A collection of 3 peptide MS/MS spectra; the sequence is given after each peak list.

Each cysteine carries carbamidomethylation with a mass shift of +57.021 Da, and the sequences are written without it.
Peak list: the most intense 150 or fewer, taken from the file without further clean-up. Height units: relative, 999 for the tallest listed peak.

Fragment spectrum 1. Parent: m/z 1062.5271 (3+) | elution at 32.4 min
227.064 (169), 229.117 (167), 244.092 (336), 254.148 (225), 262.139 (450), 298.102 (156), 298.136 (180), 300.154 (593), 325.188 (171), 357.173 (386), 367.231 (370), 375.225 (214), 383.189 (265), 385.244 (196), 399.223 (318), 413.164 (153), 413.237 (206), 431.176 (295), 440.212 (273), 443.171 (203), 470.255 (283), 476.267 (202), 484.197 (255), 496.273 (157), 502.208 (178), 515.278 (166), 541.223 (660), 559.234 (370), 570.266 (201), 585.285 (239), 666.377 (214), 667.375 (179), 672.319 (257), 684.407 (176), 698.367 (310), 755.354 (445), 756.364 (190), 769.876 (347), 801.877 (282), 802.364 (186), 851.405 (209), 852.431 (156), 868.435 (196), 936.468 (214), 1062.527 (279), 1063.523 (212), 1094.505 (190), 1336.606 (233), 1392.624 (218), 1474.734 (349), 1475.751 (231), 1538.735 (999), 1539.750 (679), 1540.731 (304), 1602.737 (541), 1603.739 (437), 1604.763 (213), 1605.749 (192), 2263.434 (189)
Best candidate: SVEDAGITIIGELGLDPGLDHM(ox)LAM(ox)ETIDK [90%]
Calculated monoisotopic mass: 3184.5519 Da
Matched intensity: 49%
Cleavages seen: 9 of 29
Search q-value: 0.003
Taxon: Homo sapiens
Marked peaks: DAG internal = 244.092, y2 = 262.139, b3-H2O = 298.136, IGE internal = 300.154, DAGI internal = 357.173, y3 = 375.225, GLDP internal = 383.189, GITI internal = 385.244, LGLD internal = 399.223, b4-H2O = 413.164, IIGE internal = 413.237, b4 = 431.176, y4 = 476.267, b5 = 502.208, b6-H2O = 541.223, b6 = 559.234, b7 = 672.319, b8-H2O = 755.354, b8-H2O iso1 = 756.364, y14-CH4SO²⁺ = 769.876, y14²⁺ = 801.877, b9-H2O = 868.435, y8 = 936.468, precursor³⁺ = 1062.527, y14 = 1602.737, y14 iso1 = 1603.739

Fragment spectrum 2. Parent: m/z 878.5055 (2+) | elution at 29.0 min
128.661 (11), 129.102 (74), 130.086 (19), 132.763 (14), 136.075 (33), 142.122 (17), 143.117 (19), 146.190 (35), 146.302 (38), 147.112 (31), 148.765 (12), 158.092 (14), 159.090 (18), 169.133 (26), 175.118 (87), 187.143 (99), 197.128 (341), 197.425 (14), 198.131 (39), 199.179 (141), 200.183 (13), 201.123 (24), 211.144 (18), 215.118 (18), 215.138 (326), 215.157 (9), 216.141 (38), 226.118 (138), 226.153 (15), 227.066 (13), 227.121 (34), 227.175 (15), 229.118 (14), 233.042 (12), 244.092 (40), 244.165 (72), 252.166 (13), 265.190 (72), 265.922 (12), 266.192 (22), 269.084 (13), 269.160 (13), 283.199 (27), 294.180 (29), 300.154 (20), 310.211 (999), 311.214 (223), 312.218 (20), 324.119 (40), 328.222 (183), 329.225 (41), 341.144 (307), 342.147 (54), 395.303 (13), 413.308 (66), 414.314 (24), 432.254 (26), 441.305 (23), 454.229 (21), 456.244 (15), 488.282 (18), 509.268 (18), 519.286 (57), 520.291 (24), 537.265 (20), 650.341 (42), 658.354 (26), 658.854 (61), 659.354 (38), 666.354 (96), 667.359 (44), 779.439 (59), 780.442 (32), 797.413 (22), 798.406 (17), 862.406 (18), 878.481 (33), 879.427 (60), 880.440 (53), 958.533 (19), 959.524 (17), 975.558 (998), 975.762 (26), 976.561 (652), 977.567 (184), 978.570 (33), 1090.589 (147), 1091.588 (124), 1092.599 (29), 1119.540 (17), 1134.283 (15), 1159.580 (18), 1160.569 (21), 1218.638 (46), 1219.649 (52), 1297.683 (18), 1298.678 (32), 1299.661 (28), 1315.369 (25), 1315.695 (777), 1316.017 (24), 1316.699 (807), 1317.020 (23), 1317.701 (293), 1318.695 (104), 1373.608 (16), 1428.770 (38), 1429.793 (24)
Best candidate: ITIIPQDPVLFSGSLR [99%]
Calculated monoisotopic mass: 1754.9931 Da
Matched intensity: 85%
Cleavages seen: 11 of 15
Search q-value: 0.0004
Taxon: Homo sapiens
Marked peaks: y1-NH3 = 158.092, y1 = 175.118, a2 = 187.143, b2-H2O = 197.128, b2-H2O iso1 = 198.131, II-CO internal = 199.179, II-CO internal iso1 = 200.183, SL internal = 201.123, IP internal = 211.144, b2 = 215.138, b2 iso1 = 216.141, PQ internal = 226.118, PQ internal iso1 = 227.121, II internal = 227.175, QD internal = 244.092, b3-H2O = 310.211, b3-H2O iso1 = 311.214, b3-H2O iso2 = 312.218, b3 = 328.222, b3 iso1 = 329.225, PQD internal = 341.144, PQD internal iso1 = 342.147, a4 = 413.308, a4 iso1 = 414.314, y4 = 432.254, b4 = 441.305, IPQD internal = 454.229, y9²⁺ = 488.282, y5 = 519.286, y5 iso1 = 520.291, PQDPV internal = 537.265, y12²⁺ = 658.354, y6 = 666.354, y6 iso1 = 667.359, y7 = 779.439, y7 iso1 = 780.442, y9-NH3 = 958.533, y9 = 975.558, y9 iso1 = 976.561, y9 iso2 = 977.567, y9 iso3 = 978.570, y10 = 1090.589, y10 iso1 = 1091.588, y10 iso2 = 1092.599, y11 = 1218.638, y11 iso1 = 1219.649, y12-H2O = 1297.683, y12-NH3 = 1298.678, y12 = 1315.695, y12 iso1 = 1316.699, y12 iso2 = 1317.701, y12 iso3 = 1318.695, y13 = 1428.770

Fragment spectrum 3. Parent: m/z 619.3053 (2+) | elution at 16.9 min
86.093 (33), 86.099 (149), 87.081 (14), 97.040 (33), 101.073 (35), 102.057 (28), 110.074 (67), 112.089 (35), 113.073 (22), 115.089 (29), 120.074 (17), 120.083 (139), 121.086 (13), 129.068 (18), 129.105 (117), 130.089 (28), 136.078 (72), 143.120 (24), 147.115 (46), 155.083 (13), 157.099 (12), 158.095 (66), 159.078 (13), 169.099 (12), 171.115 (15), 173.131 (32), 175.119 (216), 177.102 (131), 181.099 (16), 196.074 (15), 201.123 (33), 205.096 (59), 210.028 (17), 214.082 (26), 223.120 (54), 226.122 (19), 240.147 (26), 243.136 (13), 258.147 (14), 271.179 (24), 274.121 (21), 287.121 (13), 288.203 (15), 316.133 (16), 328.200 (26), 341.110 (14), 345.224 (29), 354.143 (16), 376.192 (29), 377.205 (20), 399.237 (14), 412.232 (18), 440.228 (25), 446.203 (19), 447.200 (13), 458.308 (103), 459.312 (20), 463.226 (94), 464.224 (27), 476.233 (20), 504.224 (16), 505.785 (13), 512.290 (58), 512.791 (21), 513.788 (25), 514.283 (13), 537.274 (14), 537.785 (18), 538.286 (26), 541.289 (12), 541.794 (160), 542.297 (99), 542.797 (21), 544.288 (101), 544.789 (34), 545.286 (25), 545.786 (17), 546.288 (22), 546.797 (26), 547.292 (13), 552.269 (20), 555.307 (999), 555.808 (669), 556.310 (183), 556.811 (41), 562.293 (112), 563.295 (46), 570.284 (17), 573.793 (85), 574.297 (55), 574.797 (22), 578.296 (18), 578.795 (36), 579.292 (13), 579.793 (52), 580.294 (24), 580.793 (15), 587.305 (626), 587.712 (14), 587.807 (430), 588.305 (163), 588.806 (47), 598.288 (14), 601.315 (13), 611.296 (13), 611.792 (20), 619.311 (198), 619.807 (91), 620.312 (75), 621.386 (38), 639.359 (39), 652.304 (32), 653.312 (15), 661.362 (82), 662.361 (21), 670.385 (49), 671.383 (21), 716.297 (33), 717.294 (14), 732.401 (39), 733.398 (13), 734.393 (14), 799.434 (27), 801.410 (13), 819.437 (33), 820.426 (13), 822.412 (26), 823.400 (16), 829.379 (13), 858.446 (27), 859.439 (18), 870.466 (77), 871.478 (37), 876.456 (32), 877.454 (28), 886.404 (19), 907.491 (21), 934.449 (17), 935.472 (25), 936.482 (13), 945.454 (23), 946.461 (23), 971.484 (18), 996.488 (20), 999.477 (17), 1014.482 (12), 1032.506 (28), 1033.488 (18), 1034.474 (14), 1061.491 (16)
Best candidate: M(ox)RAEM(ox)ELGLR [90%]
Calculated monoisotopic mass: 1236.5955 Da
Matched intensity: 27%
Cleavages seen: 5 of 9
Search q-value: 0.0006
Taxon: Homo sapiens
Marked peaks: imm L/I = 86.099, y1-NH3 = 158.095, y1 = 175.119, b2-CH4SO = 240.147, y2-NH3 = 271.179, b2-NH3 = 287.121, y2 = 288.203, y3-NH3 = 328.200, y3 = 345.224, b4-CH4SO = 440.228, b7²⁺ = 447.200, y4 = 458.308, y4 iso1 = 459.312, b4 = 504.224, y9-NH3²⁺ = 537.274, precursor-CH4SO²⁺ = 587.305, precursor-CH4SO²⁺ iso1 = 587.807, precursor-CH4SO²⁺ iso2 = 588.305, precursor-CH4SO²⁺ iso3 = 588.806, y6-CH4SO = 670.385, y6-CH4SO iso1 = 671.383, y6 = 734.393, y7-CH4SO = 799.434, y8-CH4SO = 870.466, b8-CH4SO = 886.404

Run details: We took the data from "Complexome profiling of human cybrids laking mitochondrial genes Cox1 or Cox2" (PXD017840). The sample was taken from Homo sapiens. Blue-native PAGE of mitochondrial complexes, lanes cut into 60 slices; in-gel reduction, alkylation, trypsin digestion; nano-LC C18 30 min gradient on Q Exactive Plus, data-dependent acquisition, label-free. Protein digestion was performed with trypsin. The spectra were recorded with HCD fragmentation.